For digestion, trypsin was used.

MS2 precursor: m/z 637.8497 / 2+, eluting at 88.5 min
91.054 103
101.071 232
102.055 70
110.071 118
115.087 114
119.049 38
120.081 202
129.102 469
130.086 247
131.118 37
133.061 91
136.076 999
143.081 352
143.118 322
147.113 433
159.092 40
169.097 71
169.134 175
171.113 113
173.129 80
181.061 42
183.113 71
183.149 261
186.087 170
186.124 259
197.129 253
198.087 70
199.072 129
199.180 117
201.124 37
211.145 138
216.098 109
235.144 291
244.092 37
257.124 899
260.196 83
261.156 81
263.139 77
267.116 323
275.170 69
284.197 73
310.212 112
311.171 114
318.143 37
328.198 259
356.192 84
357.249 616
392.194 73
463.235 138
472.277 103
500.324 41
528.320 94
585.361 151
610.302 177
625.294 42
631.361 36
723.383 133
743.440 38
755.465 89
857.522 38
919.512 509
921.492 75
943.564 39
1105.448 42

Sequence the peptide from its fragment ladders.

The neutral mass calculated from the precursor m/z 637.8497 and charge 2+ is 1273.685 Da.

Start at 19.018 (water plus a proton) and follow the y series from the C-terminus:
y1 147.113: +128.095 = K
y2 261.156: +114.043 = N
y3 392.194: +131.038 = M
y4 463.235: +71.041 = A
y5 610.302: +147.067 = F
y6 723.383: +113.081 = L/I
y8 919.512: +196.129 = tentatively P + V, order unknown
Interval from the last y ion to the full peptide (MH+): 355.18 = a gap of unknown composition

b ladder as read from the N-terminus, with a proton (1.007) as the base:
b2 143.081: +142.074 = maybe A + A
b3 257.124: +114.043 = N
b4 356.192: +99.068 = V

These singly charged ions give only part of the sequence: {142.074}NV{196.129}LFAMNK. L is written for L/I.

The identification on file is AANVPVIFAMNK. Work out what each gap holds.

AA weighs 142.074, for the gap of 142.074.
PV weighs 196.121, for the gap of 196.129.
Total: 1273.685 Da calculated, 1273.685 Da from the precursor.

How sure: near certain
Annotation: a2 115.087; Imm-F 120.081; y1-H2O 129.102; y1-NH3 130.086; b2 143.081; y1 147.113; b3 257.124; y2 261.156; int PVI 310.212; int NVP 311.171; a4 328.198; b4 356.192; y3 392.194; y4 463.235; int PVIFA 528.320; y5 610.302; y6 723.383; y8 919.512